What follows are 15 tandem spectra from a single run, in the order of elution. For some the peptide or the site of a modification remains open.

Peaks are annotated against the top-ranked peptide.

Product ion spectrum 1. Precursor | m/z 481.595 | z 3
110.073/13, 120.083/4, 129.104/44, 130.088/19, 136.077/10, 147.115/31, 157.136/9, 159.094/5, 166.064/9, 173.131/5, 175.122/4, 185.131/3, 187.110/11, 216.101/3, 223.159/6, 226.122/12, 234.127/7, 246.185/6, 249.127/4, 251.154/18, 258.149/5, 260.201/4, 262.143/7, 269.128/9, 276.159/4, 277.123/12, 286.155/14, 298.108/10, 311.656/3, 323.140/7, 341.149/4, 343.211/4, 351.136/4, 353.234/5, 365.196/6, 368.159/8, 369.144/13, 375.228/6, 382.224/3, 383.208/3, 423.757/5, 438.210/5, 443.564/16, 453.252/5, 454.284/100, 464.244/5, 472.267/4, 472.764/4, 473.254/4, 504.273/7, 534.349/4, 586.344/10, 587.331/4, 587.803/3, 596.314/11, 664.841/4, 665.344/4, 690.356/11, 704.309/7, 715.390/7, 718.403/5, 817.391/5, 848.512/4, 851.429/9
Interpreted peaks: 147.115: y1, 262.143: y2, 375.228: y3, 504.273: y4, 690.356: y5, 596.314: y10++, 664.841: y11++, 443.564: y11+++, 251.154: b2, 129.104: y1-H2O, 130.088: y1-NH3, 587.803: y10-NH3++, 223.159: a2, 110.073: immonium H, 159.094: immonium W, 665.344: y11++ isotope
Likeliest peptide: LHGTTNKWELDK selected as M+1
Assignment confidence: 0.99
Modified residues: none
Matched intensity: 34%
Protein match: Phosphate ABC transporter (ATP-binding protein) (pstB, A0A1D2K0S1)
Position in protein: 110-121

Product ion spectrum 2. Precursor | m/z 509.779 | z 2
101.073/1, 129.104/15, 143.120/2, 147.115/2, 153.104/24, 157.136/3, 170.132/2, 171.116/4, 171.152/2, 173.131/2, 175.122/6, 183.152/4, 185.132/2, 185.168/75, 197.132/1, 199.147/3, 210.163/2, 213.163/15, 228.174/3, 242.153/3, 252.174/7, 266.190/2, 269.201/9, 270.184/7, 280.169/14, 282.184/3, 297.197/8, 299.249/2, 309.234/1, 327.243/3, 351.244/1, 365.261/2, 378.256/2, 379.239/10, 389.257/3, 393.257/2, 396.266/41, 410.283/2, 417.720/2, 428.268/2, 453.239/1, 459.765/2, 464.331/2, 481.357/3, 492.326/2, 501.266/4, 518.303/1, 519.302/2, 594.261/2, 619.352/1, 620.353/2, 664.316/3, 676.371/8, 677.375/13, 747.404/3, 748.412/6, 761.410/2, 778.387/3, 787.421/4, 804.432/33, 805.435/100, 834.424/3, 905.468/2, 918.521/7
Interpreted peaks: 147.115: y1, 664.316: y5, 834.424: y7, 417.720: y7++, 905.468: y8, 453.239: y8++, 185.132: b2, 242.153: b3, 129.104: y1-H2O, 157.136: a2, 501.266: prec-NH3++
Likeliest peptide: LAGIDMN[Deamidated]RK
Assignment confidence: 0.45
Other contenders: other - 0.55

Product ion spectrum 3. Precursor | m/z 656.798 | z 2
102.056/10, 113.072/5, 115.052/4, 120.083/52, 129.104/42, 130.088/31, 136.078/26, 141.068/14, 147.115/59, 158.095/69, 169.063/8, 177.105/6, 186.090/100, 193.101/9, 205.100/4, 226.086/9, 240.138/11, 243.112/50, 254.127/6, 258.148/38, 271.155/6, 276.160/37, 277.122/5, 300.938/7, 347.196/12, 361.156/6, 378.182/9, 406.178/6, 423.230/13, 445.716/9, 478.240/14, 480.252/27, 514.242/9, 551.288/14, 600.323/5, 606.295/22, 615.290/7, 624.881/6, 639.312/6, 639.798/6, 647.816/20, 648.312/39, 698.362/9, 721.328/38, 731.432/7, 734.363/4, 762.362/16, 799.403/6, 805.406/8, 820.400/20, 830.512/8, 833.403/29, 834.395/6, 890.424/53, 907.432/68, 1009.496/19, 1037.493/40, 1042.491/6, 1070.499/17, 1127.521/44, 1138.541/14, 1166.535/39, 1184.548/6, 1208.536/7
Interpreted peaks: 147.115: y1, 276.160: y2, 347.196: y3, 478.240: y4, 606.295: y6, 721.328: y7, 820.400: y8, 907.432: y9, 1070.499: y10, 1127.521: y11, 186.090: b2, 243.112: b3, 406.178: b4, 129.104: y1-H2O, 130.088: y1-NH3, 258.148: y2-H2O, 169.063: b2-NH3, 226.086: b3-NH3, 158.095: a2, 378.182: a4, 102.056: immonium E, 136.078: immonium Y
Likeliest peptide: NAGYSVDGAMAEK
Assignment confidence: 0.90
Modified residues: none
Matched intensity: 56%

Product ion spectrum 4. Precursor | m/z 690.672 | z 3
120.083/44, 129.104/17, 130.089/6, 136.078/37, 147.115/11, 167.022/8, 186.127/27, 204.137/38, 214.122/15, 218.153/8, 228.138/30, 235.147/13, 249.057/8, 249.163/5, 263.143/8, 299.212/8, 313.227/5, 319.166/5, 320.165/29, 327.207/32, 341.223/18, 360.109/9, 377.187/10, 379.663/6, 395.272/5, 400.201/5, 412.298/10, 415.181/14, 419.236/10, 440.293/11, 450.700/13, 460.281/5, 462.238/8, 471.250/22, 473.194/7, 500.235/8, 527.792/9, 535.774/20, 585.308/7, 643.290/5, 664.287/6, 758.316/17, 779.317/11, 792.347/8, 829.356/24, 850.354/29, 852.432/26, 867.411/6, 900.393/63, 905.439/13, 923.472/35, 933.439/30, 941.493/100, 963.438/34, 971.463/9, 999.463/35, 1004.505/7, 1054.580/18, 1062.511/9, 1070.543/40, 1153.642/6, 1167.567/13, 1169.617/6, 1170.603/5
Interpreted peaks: 147.115: y1, 204.137: y2, 319.166: y3, 852.432: y7, 923.472: y8, 462.238: y8++, 1070.543: y9, 535.774: y9++, 1169.617: y10, 585.308: y10++, 400.201: b3, 643.290: b5, 758.316: b6, 379.663: b6++, 829.356: b7, 415.181: b7++, 900.393: b8, 450.700: b8++, 999.463: b9, 500.235: b9++, 933.439: b16++, 129.104: y1-H2O, 130.089: y1-NH3, 186.127: y2-H2O, 867.411: b15-NH3++, 971.463: a9, 120.083: immonium F, 136.078: immonium Y
Likeliest peptide: RQDQDDAAVFAYDRVDGK selected as M+1
Assignment confidence: 0.99
Modified residues: none
Matched intensity: 51%
Protein match: Alpha,alpha-phosphotrehalase (treC, A0A1D2LT62)
Position in protein: 480-497

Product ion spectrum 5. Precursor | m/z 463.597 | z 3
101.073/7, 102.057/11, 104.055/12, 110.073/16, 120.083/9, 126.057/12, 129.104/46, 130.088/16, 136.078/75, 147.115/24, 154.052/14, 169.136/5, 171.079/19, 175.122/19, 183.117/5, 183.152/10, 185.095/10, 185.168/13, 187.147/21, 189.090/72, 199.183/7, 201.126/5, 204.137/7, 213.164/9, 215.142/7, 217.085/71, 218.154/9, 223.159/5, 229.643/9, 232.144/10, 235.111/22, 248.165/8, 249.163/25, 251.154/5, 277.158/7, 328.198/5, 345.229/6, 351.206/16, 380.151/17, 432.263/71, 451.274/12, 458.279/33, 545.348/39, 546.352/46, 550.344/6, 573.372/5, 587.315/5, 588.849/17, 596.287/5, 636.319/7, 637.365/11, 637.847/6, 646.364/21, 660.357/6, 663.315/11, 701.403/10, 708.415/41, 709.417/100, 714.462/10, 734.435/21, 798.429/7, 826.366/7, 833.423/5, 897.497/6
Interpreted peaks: 175.122: y1, 451.274: y3, 550.344: y4, 734.435: y6, 897.497: y7, 215.142: b2, 636.319: b5-NH3, 187.147: a2, 104.055: immonium M, 136.078: immonium Y
Likeliest peptide: LTM[Oxidation]KYPSVYLR selected as M+2
Assignment confidence: 0.90
Modified residues: oxidation on M3
Matched intensity: 16%
Protein match: Fe-S cluster assembly protein SufB (sufB, A0A1D2KL64)
Position in protein: 295-305

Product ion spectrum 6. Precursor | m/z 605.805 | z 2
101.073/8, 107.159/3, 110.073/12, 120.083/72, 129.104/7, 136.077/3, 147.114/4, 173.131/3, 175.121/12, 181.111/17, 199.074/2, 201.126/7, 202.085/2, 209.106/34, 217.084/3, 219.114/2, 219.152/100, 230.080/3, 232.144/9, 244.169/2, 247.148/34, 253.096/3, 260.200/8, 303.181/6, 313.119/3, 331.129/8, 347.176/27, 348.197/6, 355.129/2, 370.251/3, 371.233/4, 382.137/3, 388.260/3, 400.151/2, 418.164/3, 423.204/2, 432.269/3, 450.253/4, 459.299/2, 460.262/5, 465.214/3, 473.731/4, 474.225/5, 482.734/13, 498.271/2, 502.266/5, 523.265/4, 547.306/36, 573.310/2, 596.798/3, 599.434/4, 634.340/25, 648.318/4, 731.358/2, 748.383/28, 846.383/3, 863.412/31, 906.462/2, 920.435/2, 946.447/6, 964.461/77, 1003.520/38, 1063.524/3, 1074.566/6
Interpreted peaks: 175.121: y1, 232.144: y2, 303.181: y3, 450.253: y4, 547.306: y5, 634.340: y6, 748.383: y7, 863.412: y8, 964.461: y9, 482.734: y9++, 1063.524: y10, 247.148: b2, 348.197: b3, 731.358: y7-NH3, 846.383: y8-NH3, 423.204: y8-H2O++, 946.447: y9-H2O, 473.731: y9-H2O++, 474.225: y9-NH3++, 523.265: y10-H2O++, 219.152: a2, 596.798: prec-H2O++, 173.131: internal-VT-CO, 199.074: internal-TN[Deamidated]-H2O, 201.126: internal-VT, 202.085: internal-NS, 217.084: internal-TN[Deamidated], 219.114: internal-FA, 230.080: internal-N[Deamidated]N, 313.119: internal-TN[Deamidated]N-H2O, 331.129: internal-TN[Deamidated]N, 418.164: internal-TN[Deamidated]NS, 120.083: immonium F
Likeliest peptide: FVTN[Deamidated]NSPFAGR
Assignment confidence: 0.99
Modified residues: deamidation on N4
Matched intensity: 70%
Protein match: Large ribosomal subunit assembly factor BipA (typA, A0A1D2L7H3)
Position in protein: 315-325

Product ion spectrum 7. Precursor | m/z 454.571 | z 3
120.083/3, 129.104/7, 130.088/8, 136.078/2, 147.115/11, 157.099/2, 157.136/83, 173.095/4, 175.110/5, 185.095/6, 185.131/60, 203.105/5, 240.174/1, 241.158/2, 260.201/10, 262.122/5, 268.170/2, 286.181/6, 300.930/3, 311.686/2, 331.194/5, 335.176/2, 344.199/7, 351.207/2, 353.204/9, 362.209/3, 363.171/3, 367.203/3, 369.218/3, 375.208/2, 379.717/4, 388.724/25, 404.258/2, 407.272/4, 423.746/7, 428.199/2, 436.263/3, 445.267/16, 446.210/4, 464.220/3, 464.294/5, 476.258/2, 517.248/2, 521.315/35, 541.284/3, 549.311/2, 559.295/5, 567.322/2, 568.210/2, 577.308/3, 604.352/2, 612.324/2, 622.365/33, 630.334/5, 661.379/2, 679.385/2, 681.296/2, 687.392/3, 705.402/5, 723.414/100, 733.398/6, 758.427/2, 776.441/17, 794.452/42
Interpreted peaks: 147.115: y1, 260.201: y2, 404.258: y4, 567.322: y5, 568.210: b5, 681.296: b6, 129.104: y1-H2O, 130.088: y1-NH3, 549.311: y5-H2O, 136.078: immonium Y
Likeliest peptide: EDHADLIYGSIK selected as M+1
Assignment confidence: 0.70
Other contenders: other - 0.30

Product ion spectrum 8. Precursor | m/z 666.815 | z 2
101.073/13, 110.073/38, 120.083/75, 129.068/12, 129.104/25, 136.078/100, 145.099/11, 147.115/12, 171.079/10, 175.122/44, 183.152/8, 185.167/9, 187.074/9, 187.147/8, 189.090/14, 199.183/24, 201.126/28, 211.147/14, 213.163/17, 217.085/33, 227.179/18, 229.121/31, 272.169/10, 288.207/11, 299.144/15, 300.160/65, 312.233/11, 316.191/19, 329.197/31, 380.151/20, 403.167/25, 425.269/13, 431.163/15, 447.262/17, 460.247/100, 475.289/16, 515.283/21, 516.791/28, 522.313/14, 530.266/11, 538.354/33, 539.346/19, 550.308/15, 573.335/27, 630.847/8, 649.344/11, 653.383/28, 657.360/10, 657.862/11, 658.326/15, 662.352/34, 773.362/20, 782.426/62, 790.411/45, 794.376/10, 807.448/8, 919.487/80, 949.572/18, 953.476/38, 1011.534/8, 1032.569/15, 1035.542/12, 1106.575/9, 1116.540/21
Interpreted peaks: 175.122: y1, 329.197: y3, 515.283: y4, 662.352: y5, 790.411: y6, 953.476: y7, 1116.540: y8, 217.085: b2, 380.151: b3, 189.090: a2, 101.073: immonium Q, 120.083: immonium F, 136.078: immonium Y
Likeliest peptide: TDYYQFWGPR
Assignment confidence: 0.99
Modified residues: none
Matched intensity: 32%

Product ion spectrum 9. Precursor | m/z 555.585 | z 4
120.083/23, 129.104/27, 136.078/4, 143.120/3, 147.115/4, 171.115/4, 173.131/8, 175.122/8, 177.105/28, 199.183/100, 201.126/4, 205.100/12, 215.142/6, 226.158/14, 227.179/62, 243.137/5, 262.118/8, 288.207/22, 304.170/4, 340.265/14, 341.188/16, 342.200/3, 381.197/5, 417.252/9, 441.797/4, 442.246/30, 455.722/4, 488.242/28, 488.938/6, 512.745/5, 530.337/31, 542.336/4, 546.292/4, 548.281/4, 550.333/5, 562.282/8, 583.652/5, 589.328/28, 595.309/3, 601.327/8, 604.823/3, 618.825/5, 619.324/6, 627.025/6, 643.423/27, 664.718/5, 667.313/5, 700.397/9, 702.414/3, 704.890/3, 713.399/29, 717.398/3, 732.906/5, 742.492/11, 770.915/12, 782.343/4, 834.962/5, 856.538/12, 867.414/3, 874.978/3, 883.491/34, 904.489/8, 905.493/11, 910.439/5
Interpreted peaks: 175.122: y1, 288.207: y2, 417.252: y3, 530.337: y4, 643.423: y5, 742.492: y6, 856.538: y7, 550.333: y9++, 713.399: y12++, 770.915: y13++, 834.962: y14++, 883.491: y15++, 589.328: y15+++, 627.025: y16+++, 664.718: y17+++, 702.414: y18+++, 227.179: b2, 340.265: b3, 704.890: y12-NH3++, 874.978: y15-NH3++, 199.183: a2, 215.142: internal-IE-CO, 226.158: internal-PK, 243.137: internal-IE, 341.188: internal-PKD, 667.313: internal-PKDPND
Likeliest peptide: ILLLPKDPNDDKNVIIEIR selected as M+1
Assignment confidence: 0.99
Modified residues: none
Matched intensity: 60%
Protein match: Peptide chain release factor 1 (prfA, A0A1D2KDG6)
Position in protein: 97-115

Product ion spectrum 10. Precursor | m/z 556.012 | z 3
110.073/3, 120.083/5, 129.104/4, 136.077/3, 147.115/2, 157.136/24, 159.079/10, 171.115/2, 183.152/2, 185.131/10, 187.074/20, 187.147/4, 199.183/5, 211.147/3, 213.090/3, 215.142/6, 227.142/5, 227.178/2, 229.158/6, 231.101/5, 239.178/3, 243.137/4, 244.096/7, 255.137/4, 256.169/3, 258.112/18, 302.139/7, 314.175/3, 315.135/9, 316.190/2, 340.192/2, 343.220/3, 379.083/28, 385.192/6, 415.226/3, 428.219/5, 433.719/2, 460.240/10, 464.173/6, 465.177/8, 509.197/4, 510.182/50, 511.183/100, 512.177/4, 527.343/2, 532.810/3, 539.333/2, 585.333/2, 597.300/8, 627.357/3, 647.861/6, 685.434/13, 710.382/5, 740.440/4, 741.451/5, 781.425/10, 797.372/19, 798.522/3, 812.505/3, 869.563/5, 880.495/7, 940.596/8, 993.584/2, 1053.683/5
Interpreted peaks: 147.115: y1, 685.434: y6, 343.220: y6++, 798.522: y7, 869.563: y8, 940.596: y9, 1053.683: y10, 527.343: y10++, 185.131: b2, 428.219: b4, 129.104: y1-H2O, 157.136: a2
Likeliest peptide: ALNEAIIAALPELAKK selected as M+1
Assignment confidence: 0.98
Modified residues: none
Matched intensity: 16%
Protein match: UDP-N-acetylglucosamine--N-acetylmuramyl-(pentapeptide) pyrophosphoryl-undecaprenol N-acetylglucosamine transferase (murG, A0A1D2JR26)
Position in protein: 201-216

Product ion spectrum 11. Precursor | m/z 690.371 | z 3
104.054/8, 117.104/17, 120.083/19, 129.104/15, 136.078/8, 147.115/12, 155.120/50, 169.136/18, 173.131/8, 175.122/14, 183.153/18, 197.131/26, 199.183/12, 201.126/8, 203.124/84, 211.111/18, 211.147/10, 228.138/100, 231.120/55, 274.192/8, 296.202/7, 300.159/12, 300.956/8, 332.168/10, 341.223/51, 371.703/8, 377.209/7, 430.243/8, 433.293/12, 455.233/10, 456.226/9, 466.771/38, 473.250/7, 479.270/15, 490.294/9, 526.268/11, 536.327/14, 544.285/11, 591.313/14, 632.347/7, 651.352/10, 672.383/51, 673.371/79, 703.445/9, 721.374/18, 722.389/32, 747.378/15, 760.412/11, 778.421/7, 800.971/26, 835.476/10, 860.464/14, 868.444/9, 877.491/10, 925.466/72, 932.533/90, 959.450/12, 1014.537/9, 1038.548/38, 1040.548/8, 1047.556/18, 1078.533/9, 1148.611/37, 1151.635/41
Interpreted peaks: 175.122: y1, 632.347: y5, 747.378: y6, 860.464: y7, 1078.533: y9, 479.270: b4, 778.421: b7, 877.491: b8, 1014.537: y9-CH4SO, 760.412: b7-H2O, 430.243: b8-H2O++, 104.054: immonium M
Likeliest peptide: HELVPTTVLAM[Oxidation]LDEQLSR selected as M+1
Assignment confidence: 0.85
Other contenders: other - 0.15
Modified residues: oxidation on M11
Matched intensity: 9%
Protein match: Release factor glutamine methyltransferase (prmC, A0A1D2LSR5)
Position in protein: 44-61

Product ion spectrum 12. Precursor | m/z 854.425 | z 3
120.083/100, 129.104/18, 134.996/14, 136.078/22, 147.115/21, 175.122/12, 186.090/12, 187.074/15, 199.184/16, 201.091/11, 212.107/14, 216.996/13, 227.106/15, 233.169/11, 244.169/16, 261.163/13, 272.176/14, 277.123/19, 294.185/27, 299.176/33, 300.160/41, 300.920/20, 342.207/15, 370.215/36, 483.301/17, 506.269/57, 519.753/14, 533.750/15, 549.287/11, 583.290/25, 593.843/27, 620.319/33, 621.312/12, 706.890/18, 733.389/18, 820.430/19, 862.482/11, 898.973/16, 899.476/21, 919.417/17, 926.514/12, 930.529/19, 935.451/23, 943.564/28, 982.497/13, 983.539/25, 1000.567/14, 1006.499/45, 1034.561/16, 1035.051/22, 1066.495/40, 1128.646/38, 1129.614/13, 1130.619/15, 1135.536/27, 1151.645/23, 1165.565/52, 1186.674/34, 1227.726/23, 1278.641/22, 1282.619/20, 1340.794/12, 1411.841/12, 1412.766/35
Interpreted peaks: 147.115: y1, 294.185: y2, 506.269: y4, 620.319: y5, 733.389: y6, 820.430: y7, 935.451: y8, 1006.499: y9, 1135.536: y10, 1282.619: y11, 919.417: b8, 1066.495: b9, 533.750: b9++, 1165.565: b10, 583.290: b10++, 1278.641: b11, 129.104: y1-H2O, 120.083: immonium F, 136.078: immonium Y
Likeliest peptide: YRPNAMEGFVLFEADSINPDFK selected as M+1
Assignment confidence: 0.99
Modified residues: none
Matched intensity: 42%
Protein match: Predicted transcriptional regulator (BTBSAS_20280, A0A1D2KE12)
Position in protein: 175-196

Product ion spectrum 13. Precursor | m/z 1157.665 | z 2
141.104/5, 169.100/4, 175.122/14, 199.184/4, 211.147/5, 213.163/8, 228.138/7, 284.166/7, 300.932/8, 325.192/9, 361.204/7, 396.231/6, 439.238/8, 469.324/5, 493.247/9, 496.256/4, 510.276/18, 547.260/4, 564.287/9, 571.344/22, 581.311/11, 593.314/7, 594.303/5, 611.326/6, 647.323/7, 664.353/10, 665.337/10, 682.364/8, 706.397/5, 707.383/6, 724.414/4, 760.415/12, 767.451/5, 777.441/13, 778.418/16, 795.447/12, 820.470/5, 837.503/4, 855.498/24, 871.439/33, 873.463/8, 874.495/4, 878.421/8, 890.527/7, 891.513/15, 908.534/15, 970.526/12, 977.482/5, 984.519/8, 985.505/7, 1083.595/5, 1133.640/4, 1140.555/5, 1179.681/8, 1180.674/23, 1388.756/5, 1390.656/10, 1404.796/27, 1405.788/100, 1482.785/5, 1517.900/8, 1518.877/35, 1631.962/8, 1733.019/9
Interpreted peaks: 175.122: y1, 361.204: y2, 571.344: y4, 855.498: y7, 970.526: y8, 1180.674: y10, 1405.788: y12, 1518.877: y13, 1631.962: y14, 169.100: b2, 396.231: b4, 510.276: b5, 581.311: b6, 682.364: b7, 795.447: b8, 908.534: b9, 1133.640: b11, 1388.756: y12-NH3, 493.247: b5-NH3, 564.287: b6-NH3, 664.353: b7-H2O, 665.337: b7-NH3, 777.441: b8-H2O, 778.418: b8-NH3, 890.527: b9-H2O, 891.513: b9-NH3, 141.104: a2, 767.451: a8, 325.192: internal-PLN, 439.238: internal-PLNN, 611.326: internal-PLNNAT
Likeliest peptide: APLNNATILPQPLN[Deamidated]GNLPIWR selected as M+1
Assignment confidence: 0.90
Modified residues: deamidation on N14
Matched intensity: 64%

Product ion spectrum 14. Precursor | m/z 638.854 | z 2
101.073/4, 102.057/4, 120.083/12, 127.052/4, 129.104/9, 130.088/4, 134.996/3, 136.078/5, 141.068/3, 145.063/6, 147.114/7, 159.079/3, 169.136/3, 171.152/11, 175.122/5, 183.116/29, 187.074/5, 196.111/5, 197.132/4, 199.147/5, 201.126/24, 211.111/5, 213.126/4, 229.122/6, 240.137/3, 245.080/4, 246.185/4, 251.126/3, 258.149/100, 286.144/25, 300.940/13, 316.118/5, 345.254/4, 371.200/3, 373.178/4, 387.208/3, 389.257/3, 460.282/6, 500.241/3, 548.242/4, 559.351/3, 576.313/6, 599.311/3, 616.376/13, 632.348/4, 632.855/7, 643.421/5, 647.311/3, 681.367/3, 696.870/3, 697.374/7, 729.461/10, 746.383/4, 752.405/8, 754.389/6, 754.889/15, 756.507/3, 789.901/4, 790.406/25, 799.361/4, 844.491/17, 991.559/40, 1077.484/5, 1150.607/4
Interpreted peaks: 147.114: y1, 246.185: y2, 345.254: y3, 460.282: y4, 559.351: y5, 616.376: y6, 729.461: y7, 844.491: y8, 991.559: y9, 286.144: b2, 548.242: b4, 129.104: y1-H2O, 130.088: y1-NH3, 145.063: a1, 258.149: a2, 171.152: internal-VV-CO, 199.147: internal-VV, 201.126: internal-DL-CO, 229.122: internal-DL, 371.200: internal-GVDV, 120.083: immonium F
Likeliest peptide: [Carbamidomethyl]-DLFDLGVDVVK
Assignment confidence: 0.60
Other contenders: D[Carbamidomethyl]LFDLGVDVVK - 0.10; other - 0.30

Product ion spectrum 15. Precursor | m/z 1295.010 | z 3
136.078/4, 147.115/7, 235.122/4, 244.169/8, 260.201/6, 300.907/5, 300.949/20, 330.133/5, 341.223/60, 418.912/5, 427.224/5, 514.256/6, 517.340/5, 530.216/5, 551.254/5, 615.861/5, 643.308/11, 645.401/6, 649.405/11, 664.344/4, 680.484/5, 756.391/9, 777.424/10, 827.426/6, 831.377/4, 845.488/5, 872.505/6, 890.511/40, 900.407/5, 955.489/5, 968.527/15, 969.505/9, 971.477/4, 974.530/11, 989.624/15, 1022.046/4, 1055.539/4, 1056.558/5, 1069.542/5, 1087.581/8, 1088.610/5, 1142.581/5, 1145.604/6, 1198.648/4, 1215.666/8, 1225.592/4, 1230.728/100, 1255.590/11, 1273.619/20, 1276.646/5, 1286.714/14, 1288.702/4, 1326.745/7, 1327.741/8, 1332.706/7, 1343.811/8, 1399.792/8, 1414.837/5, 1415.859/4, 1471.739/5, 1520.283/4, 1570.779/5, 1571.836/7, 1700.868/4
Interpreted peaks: 147.115: y1, 244.169: y2, 341.223: y3, 680.484: y6, 989.624: y9, 1230.728: y12, 615.861: y12++, 1343.811: y13, 1414.837: y14, 235.122: b2, 1055.539: b9, 1142.581: b10, 1273.619: b11, 1570.779: b14, 427.224: internal-PSLE, 514.256: internal-PSLES, 551.254: internal-PGSPPD, 649.405: internal-PPDLLI, 136.078: immonium Y
Likeliest peptide: HPYTWGLISSMPSLESSTESLYAIPGSPPDLLIPPK selected as M+2
Assignment confidence: 0.90
Modified residues: none
Matched intensity: 46%
Protein match: ABC transporter ATP-binding protein (oppD, A0A1D2K3E4)
Position in protein: 251-286

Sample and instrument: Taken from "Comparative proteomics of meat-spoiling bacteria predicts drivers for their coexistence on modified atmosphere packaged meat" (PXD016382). Conditions of this sample: material: bacterial cells; medium: meat simulation medium; time: exponential growth phase. Proteolytic enzyme: trypsin. Fragmentation by HCD; spectra measured on Q Exactive HF-X.